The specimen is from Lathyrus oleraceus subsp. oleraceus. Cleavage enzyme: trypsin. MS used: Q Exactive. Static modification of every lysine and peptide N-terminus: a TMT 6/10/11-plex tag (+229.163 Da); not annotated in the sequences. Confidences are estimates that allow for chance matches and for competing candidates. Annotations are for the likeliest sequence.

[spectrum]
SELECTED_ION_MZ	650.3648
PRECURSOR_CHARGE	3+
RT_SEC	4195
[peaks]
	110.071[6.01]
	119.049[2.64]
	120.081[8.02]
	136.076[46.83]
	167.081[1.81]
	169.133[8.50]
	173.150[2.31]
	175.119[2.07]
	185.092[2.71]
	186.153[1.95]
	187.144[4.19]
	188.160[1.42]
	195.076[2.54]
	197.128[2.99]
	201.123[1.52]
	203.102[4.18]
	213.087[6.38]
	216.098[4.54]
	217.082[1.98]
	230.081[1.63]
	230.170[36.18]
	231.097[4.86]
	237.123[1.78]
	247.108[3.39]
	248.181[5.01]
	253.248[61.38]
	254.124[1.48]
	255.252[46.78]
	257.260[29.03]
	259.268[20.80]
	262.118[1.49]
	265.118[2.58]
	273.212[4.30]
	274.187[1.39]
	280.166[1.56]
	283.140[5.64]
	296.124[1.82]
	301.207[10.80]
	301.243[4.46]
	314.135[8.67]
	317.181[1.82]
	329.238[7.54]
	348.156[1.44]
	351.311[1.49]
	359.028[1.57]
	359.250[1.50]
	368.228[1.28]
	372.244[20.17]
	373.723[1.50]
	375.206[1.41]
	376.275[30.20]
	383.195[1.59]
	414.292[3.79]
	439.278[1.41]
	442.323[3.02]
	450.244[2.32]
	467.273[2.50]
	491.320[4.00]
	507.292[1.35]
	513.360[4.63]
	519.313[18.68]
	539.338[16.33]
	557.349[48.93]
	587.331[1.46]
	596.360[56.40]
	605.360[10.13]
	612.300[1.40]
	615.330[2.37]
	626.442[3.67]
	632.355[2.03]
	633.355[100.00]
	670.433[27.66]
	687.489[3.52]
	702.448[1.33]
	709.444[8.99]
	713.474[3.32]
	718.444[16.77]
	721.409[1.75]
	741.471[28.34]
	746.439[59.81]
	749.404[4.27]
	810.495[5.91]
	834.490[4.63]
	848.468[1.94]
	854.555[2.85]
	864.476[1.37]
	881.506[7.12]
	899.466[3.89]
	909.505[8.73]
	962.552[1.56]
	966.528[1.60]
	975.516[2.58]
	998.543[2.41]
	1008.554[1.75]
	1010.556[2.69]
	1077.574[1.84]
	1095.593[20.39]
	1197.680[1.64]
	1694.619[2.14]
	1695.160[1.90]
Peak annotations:
120.081,imm. F
136.076,imm. Y
203.102,internal TE-CO
213.087,internal TE-H2O
230.170,cleaved tag
231.097,internal TE
237.123,internal YT-CO
247.108,internal YT-H2O
262.118,internal FN
265.118,internal YT
273.212,a1+
301.207,b1+
359.250,y1-NH3+
372.244,b2+
376.275,y1+
491.320,a3+
519.313,b3+
539.338,y2+
596.360,y3+
605.360,a4+
633.355,b4+
709.444,y4+
718.444,a5+
746.439,b5+
810.495,y5+
881.506,a6+
909.505,b6+
1010.556,b7+
Top hit: AAFNLYTETLGYK
Confidence: very high, 99%
Alternative assignments: -
Modifications: only the fixed ones; Molecular formula: C86[13C]8H143N17[15N]2O25; Matched intensity: 52%; Cleavages seen: 12 of 12; Protein's organism: Pisum sativum; Neutral mass: 1948.073 Da